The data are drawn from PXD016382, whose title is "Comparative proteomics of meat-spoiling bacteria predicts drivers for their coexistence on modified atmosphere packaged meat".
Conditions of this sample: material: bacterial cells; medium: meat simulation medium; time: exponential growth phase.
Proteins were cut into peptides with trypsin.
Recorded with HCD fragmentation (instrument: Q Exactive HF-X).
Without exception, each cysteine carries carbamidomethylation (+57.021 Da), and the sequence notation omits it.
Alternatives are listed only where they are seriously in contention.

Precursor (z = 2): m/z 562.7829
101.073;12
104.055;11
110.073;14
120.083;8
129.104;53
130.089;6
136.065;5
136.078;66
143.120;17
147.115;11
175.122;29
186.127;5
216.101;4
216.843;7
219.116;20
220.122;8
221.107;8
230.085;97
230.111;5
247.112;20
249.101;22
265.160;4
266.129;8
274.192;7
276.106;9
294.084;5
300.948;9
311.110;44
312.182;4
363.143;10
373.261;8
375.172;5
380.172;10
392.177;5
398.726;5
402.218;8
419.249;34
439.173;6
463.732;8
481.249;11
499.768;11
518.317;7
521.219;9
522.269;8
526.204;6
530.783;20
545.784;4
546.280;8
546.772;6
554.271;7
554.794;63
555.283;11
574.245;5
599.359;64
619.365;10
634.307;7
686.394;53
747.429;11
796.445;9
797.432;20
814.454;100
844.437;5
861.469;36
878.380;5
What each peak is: [(175.122, "y1"), (274.192, "y2"), (373.261, "y3"), (599.359, "y5"), (686.394, "y6"), (814.454, "y7"), (481.249, "y8(2+)"), (311.110, "b2"), (439.173, "b3"), (526.204, "b4"), (796.445, "y7-H2O"), (797.432, "y7-NH3"), (398.726, "y7-H2O(2+)"), (247.112, "b2-CH4SO"), (375.172, "b3-CH4SO"), (530.783, "precursor-CH4SO(2+)"), (554.271, "precursor-NH3(2+)"), (101.073, "immonium Q"), (104.055, "immonium M"), (136.078, "immonium Y")]
Candidates:
1. YM(+15.99)QSPEVVR [0.99]
Mods: oxidation on M2
Elemental formula: C48H77N13O16S
Theoretical neutral mass: 1123.5332 Da
Error: +16.0 ppm
Share of listed intensity explained: 45%
Source protein: DEAD-box ATP-dependent RNA helicase CshA (cshA, A0A2X0QDV6)
Location: 196-204
Measured neutral mass: 1123.551 Da
Order not fixed by the main ion series: P5-E6